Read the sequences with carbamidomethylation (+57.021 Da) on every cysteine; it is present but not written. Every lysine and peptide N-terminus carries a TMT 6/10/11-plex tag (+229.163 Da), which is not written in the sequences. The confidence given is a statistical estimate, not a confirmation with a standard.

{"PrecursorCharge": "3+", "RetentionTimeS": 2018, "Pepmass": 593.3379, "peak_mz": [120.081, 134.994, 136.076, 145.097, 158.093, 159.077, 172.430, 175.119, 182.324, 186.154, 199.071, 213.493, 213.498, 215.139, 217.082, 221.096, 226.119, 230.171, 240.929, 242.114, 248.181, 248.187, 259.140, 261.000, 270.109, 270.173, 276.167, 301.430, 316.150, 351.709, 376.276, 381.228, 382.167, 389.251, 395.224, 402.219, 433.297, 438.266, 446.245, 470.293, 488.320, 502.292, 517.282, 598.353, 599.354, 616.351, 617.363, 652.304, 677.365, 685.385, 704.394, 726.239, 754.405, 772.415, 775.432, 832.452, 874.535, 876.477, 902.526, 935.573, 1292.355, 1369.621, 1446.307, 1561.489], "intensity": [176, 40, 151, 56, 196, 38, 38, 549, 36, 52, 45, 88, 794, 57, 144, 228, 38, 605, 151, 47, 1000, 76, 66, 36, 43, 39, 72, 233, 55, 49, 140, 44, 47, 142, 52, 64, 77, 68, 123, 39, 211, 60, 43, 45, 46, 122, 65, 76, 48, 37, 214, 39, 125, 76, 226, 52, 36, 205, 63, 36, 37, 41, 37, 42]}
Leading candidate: RTQSSLTASEVLTR
Confidence: near certain
Modifications: only the fixed ones; Precursor error: +1.2 ppm; Cleavages seen: 10 of 13; Precursor neutral mass: 1776.992 Da; Order not shown by the fragments: R1-S4
Peaks accounted for:
230.171: whole tag
175.119: y(1)
775.432: y(7)
704.394: y(6)
488.320: y(4)
876.477: y(8)
158.093: y(1)-NH3
389.251: y(3)
772.415: b(5)-NH3
276.167: y(2)
259.140: y(2)-NH3
617.363: y(5)
902.526: b(6)
502.292: b(7)++
316.150: int(SEV)
395.224: b(5)++
351.709: b(4)++
599.354: y(5)-H2O
598.353: b(3)-NH3
470.293: b(2)-NH3
685.385: b(4)-NH3
874.535: a(6)

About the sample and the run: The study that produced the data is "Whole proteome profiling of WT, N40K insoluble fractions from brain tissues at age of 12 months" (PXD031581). Organism(s): Mus musculus. The sample: run type: fraction series; material: hippocampus; time: 12 months of age; extract: RIPA-insoluble fraction (8 M urea, 2% SDS); tmt mix: wild type and N40K transgenic; fraction: 35. enzyme=trypsin. MS instrument: Q Exactive HF | fragmentation: HCD.